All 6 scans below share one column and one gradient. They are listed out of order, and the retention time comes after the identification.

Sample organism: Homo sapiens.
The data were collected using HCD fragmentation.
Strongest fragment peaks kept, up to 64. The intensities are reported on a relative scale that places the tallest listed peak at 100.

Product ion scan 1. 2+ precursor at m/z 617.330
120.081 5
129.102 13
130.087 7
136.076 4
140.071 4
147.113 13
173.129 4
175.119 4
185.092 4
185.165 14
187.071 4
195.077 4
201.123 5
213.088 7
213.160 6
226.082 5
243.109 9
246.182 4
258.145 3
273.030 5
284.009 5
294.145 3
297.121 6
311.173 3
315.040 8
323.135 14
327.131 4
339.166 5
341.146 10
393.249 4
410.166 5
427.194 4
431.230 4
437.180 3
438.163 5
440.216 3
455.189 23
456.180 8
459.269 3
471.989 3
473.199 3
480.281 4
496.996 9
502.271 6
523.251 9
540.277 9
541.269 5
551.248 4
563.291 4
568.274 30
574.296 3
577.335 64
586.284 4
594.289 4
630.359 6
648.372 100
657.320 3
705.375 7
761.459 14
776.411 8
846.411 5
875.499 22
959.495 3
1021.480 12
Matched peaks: 147.113 y1; 246.182 y2; 393.249 y3; 480.281 y4; 577.335 y5; 648.372 y6; 761.459 y7; 875.499 y8; 473.199 b4; 586.284 b5; 657.320 b6; 129.102 y1-H2O; 130.087 y1-NH3; 630.359 y6-H2O; 213.088 b2-H2O; 341.146 b3-H2O; 455.189 b4-H2O; 568.274 b5-H2O; 185.092 int(PS); 243.109 int(QN); 431.230 int(PSFV); 120.081 immonium F
Top candidate: ETQNIAPSFVK
Confidence: 99%
Eluted at 37.6 min

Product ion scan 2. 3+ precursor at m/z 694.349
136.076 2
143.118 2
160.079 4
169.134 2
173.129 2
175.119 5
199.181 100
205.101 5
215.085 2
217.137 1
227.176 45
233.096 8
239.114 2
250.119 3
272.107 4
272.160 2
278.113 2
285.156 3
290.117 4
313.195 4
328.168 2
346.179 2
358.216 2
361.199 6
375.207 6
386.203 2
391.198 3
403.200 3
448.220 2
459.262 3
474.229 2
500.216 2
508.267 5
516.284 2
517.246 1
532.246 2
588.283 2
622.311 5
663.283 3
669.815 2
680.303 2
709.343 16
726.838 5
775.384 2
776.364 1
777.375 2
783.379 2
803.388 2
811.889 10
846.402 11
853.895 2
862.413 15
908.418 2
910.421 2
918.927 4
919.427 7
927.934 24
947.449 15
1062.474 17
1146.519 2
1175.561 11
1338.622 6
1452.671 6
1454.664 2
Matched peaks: 175.119 y1; 361.199 y2; 508.267 y3; 622.311 y4; 709.343 y5; 846.402 y6; 947.449 y7; 474.229 y7++; 1062.474 y8; 1175.561 y9; 588.283 y9++; 1338.622 y10; 669.815 y10++; 1452.671 y11; 726.838 y11++; 783.379 y12++; 811.889 y13++; 862.413 y14++; 927.934 y15++; 227.176 b2; 358.216 b3; 459.262 b4; 516.284 b5; 853.895 y14-NH3++; 918.927 y15-H2O++; 919.427 y15-NH3++; 199.181 a2; 205.101 int(MT-CO); 215.085 int(MT-H2O); 233.096 int(MT); 239.114 int(TH); 250.119 int(NY-CO); 272.107 int(MTG-H2O); 272.160 int(TGI); 278.113 int(NY); 285.156 int(GIN); 290.117 int(MTG); 328.168 int(IMT-H2O); 346.179 int(IMT); 386.203 int(TGIN); 391.198 int(INY); 403.200 int(IMTG); 448.220 int(GINY); 136.076 immonium Y
Top candidate: LIMTGINYLDTHSNFWR
Confidence: 99%
Eluted at 53.2 min

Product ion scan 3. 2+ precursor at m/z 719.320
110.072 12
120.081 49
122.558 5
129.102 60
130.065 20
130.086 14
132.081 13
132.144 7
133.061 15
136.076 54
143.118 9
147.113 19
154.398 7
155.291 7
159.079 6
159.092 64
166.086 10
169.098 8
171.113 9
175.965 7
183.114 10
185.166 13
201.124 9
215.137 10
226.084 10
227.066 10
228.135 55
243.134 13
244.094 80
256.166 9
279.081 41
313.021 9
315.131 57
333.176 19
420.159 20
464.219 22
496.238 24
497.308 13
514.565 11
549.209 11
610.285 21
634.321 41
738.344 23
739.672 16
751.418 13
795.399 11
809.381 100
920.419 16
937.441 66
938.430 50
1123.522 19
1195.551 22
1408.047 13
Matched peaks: 147.113 y1; 333.176 y3; 496.238 y4; 610.285 y5; 738.344 y6; 809.381 y7; 937.441 y8; 1123.522 y9; 244.094 b2; 315.131 b3; 129.102 y1-H2O; 130.086 y1-NH3; 920.419 y8-NH3; 226.084 b2-H2O; 227.066 b2-NH3; 136.076 immonium Y; 159.092 immonium W
Top candidate: DQAWQAQNYGEK
Confidence: 90%
Eluted at 57.3 min

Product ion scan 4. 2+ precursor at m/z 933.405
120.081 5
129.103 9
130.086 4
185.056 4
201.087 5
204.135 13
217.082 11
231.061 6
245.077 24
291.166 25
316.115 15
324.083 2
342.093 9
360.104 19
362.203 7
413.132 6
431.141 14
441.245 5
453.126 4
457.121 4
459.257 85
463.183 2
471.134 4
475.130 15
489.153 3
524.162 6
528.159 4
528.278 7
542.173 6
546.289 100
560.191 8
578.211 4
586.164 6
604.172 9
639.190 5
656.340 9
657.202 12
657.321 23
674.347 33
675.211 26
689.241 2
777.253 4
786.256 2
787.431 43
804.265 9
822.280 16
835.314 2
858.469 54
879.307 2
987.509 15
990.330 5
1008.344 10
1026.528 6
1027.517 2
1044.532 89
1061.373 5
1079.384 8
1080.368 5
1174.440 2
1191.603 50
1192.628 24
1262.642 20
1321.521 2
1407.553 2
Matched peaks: 204.135 y2; 291.166 y3; 362.203 y4; 459.257 y5; 546.289 y6; 674.347 y7; 787.431 y8; 858.469 y9; 987.509 y10; 1044.532 y11; 1191.603 y12; 1262.642 y13; 245.077 b2; 360.104 b3; 475.130 b4; 604.172 b5; 675.211 b6; 822.280 b7; 879.307 b8; 1008.344 b9; 1079.384 b10; 1407.553 b13; 129.103 y1-H2O; 130.086 y1-NH3; 441.245 y5-H2O; 528.278 y6-H2O; 656.340 y7-H2O; 657.321 y7-NH3; 1026.528 y11-H2O; 342.093 b3-H2O; 457.121 b4-H2O; 586.164 b5-H2O; 657.202 b6-H2O; 804.265 b7-H2O; 990.330 b9-H2O; 1061.373 b10-H2O; 217.082 a2; 201.087 int(EA); 231.061 int(DD); 316.115 int(DEA); 431.141 int(DDEA); 463.183 int(DEAF); 120.081 immonium F
Top candidate: DEDDEAFGEALQSPASGK
Confidence: 99%
Eluted at 40.1 min

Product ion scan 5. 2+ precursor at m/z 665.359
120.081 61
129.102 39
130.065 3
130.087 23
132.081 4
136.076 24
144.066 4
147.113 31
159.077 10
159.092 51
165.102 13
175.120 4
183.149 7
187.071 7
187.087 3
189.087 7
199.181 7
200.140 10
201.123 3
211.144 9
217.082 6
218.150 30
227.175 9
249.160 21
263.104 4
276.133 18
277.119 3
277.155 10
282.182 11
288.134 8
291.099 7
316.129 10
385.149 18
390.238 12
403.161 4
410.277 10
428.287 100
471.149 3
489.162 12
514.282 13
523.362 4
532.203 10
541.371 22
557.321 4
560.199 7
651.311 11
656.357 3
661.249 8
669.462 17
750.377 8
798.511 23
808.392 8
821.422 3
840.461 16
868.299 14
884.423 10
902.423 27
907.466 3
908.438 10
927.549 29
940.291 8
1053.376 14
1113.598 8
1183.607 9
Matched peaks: 147.113 y1; 218.150 y2; 428.287 y4; 541.371 y5; 669.462 y6; 798.511 y7; 927.549 y8; 557.321 y9++; 217.082 b2; 403.161 b3; 532.203 b4; 661.249 b5; 902.423 b7; 1183.607 b10; 129.102 y1-H2O; 130.087 y1-NH3; 200.140 y2-H2O; 201.123 y2-NH3; 410.277 y4-H2O; 385.149 b3-H2O; 884.423 b7-H2O; 189.087 a2; 656.357 parent-H2O++; 183.149 int(IP-CO); 211.144 int(IP); 282.182 int(PLA); 288.134 int(TW); 316.129 int(WE); 159.092 immonium W
Top candidate: DTWEEKIPLAK
Confidence: 99%
Eluted at 46.4 min

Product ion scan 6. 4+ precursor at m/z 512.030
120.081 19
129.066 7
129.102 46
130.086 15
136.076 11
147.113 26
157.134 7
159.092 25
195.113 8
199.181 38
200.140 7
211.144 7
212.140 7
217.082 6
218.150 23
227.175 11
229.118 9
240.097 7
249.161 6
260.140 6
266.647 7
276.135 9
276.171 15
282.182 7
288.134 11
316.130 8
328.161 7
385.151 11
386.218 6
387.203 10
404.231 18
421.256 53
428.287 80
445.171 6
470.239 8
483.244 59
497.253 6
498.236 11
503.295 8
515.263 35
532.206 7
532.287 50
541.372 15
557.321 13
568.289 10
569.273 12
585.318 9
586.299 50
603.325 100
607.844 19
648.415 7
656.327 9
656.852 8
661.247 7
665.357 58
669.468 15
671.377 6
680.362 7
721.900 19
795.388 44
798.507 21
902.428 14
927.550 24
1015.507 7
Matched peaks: 147.113 y1; 218.150 y2; 428.287 y4; 541.372 y5; 669.468 y6; 798.507 y7; 927.550 y8; 557.321 y9++; 607.844 y10++; 665.357 y11++; 721.900 y12++; 276.171 b2; 404.231 b3; 532.287 b4; 266.647 b4++; 603.325 b5; 129.102 y1-H2O; 130.086 y1-NH3; 200.140 y2-H2O; 386.218 b3-H2O; 387.203 b3-NH3; 515.263 b4-NH3; 585.318 b5-H2O; 586.299 b5-NH3; 211.144 int(IP); 217.082 int(DT); 229.118 int(ID); 260.140 int(TW-CO); 276.135 int(FQ); 282.182 int(PLA); 288.134 int(TW); 316.130 int(WE); 328.161 int(QQA); 445.171 int(WEE); 532.206 int(DTWE); 120.081 immonium F; 159.092 immonium W
Top candidate: KFQQAIDTWEEKIPLAK
Confidence: 99%
Eluted at 45.3 min